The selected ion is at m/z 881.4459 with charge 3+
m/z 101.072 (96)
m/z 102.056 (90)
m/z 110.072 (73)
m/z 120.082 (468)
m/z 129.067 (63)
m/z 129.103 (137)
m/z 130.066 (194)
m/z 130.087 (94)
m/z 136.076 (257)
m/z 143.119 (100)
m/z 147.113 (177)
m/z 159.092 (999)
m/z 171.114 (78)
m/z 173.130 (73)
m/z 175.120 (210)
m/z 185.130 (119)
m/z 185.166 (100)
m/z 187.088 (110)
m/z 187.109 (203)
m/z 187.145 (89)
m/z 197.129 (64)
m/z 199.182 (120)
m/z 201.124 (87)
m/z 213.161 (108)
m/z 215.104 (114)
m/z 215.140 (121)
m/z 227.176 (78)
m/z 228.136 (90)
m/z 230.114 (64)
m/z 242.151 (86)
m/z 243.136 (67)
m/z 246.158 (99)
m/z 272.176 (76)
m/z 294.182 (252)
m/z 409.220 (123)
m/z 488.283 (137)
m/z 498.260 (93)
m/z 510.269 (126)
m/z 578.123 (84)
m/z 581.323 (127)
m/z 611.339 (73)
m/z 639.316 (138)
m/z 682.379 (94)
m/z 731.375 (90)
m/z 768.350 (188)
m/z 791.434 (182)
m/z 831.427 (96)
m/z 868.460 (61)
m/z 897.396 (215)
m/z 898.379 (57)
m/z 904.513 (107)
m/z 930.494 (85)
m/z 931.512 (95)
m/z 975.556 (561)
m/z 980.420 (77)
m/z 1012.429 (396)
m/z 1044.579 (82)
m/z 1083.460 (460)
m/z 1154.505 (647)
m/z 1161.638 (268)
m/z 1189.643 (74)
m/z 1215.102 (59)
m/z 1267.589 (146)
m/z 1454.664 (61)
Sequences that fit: {"DVPPVPTLADIAWIAADEEETYAR": "confident"}
Chemical formula: C119H180N28O40
Calculated monoisotopic mass: 2641.2912 Da
Precursor error: +9.3 ppm
Backbone bonds with an ion: 13 of 23
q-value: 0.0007
Protein match: Mitochondrial fission regulator 1-like (MTFR1L, Q9H019)
Residues: 55-78
Protein's organism: Homo sapiens
Assignments: 102.06 is Imm-E, 136.08 is Imm-Y, 159.09 is Imm-W, 175.12 is y1, 185.13 is internal LA, 187.11 is a2, 187.15 is internal TL-28, 197.13 is internal VP, 215.10 is b2, 215.14 is internal TL, 246.16 is y2, 294.18 is internal VPP, 409.22 is y3, 498.26 is internal PTLAD, 510.27 is y4, 639.32 is y5, 768.35 is y6, 897.40 is y7, 1012.43 is y8, 1083.46 is y9, 1154.51 is y10, 1189.64 is b12, 1267.59 is y11

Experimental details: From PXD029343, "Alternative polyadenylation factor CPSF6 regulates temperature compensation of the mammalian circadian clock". The sample was taken from Homo sapiens. Conditions of this sample: strain: U-2 OS; material: cells. enzyme=trypsin. Spectra from Q Exactive HF, fragmentation method HCD.